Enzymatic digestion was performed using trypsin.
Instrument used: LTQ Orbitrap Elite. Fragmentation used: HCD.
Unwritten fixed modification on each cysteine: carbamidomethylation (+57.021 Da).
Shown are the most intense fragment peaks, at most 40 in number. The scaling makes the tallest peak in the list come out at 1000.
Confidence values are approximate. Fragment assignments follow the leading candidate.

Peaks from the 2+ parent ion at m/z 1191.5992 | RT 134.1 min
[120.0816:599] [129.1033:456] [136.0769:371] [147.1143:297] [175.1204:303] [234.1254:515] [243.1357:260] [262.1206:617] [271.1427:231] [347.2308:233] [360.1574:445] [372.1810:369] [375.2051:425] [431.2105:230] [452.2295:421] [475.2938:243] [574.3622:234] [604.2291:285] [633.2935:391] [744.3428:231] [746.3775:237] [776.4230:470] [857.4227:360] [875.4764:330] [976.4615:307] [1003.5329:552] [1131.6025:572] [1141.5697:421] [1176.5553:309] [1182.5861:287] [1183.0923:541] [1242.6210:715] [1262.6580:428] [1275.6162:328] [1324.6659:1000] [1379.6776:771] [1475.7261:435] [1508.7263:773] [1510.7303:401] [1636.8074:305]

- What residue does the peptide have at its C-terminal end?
  That is arginine (R).

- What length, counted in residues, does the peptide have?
  It has 19 residues.

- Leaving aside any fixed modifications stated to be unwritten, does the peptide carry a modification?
  Modifications to report: none.

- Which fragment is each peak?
  * 175.1204 = y1 +R
* 452.2295 = y3 +NY
* 744.3428 = y5 +YE
* 857.4227 = y6 +L
* 1141.5697 = y9 +ANV
* 1242.6210 = y10 +T
* 1379.6776 = y11 +H
* 1508.7263 = y12 +E
* 1636.8074 = y13 +K
* 262.1206 = b2 +NF
* 375.2051 = b3 +L
* 633.2935 = b5 +EE
* 746.3775 = b6 +L
* 234.1254 = a2
* 1182.5861 = p-H2O++
* 1183.0923 = p-NH3++
* 243.1357 = LE internal
* 372.1810 = LEE internal
* 120.0816 = immonium F
* 136.0769 = immonium Y

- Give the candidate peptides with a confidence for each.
  NFLEELKEHTANVLYENYR
Certainty: confident, 99%
Other candidates: none
Further peaks fit a co-eluting peptide: VGNPFDEDTFMGAQVSDVQLSK [z=2] - y1 147.1143, b3 271.1427, y3 347.2308, y4 475.2938, y5 574.3622, y7 776.4230, y11 1131.6025, y12 1262.6580